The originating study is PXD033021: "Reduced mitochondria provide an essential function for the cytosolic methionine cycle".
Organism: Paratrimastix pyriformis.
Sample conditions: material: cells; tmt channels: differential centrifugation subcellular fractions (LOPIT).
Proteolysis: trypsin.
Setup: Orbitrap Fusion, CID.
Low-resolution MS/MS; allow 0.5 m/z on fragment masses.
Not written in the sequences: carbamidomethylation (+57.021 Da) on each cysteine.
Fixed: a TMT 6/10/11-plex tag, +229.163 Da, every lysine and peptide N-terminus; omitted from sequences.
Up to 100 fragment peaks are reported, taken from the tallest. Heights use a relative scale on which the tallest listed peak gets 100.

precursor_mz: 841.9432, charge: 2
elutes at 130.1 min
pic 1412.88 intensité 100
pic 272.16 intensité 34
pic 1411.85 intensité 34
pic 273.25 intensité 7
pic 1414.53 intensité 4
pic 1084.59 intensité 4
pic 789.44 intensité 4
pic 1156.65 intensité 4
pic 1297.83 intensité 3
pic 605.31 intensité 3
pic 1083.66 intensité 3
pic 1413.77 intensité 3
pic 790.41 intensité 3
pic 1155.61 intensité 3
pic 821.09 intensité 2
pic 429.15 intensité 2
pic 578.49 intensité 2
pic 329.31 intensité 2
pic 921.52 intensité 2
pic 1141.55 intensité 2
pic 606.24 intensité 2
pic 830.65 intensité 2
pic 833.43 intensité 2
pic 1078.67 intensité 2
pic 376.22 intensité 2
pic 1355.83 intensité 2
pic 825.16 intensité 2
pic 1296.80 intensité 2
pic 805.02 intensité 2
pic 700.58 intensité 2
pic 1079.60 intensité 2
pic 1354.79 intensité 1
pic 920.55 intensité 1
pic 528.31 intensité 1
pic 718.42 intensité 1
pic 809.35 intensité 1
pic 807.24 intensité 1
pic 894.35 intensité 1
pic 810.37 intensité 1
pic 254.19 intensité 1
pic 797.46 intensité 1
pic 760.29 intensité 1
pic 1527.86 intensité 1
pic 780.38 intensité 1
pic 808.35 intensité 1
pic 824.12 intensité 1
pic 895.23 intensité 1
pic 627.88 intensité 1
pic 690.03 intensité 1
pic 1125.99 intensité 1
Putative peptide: VFELAMYGGVDPR (confidence 0.99)
Calculated monoisotopic mass: 1681.8701 Da; Precursor mass error: +1.1 ppm; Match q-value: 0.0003; Organism: Paratrimastix pyriformis; Order not fixed by the main ion series: F2-E3, L4-A5, M6-Y7, G8-D11, P12-R13
Peak assignments: y(2) = 272.16, b(11) = 1411.85, b(5) = 789.44, b(3) = 605.31, b(7) = 1083.66, b(1) = 329.31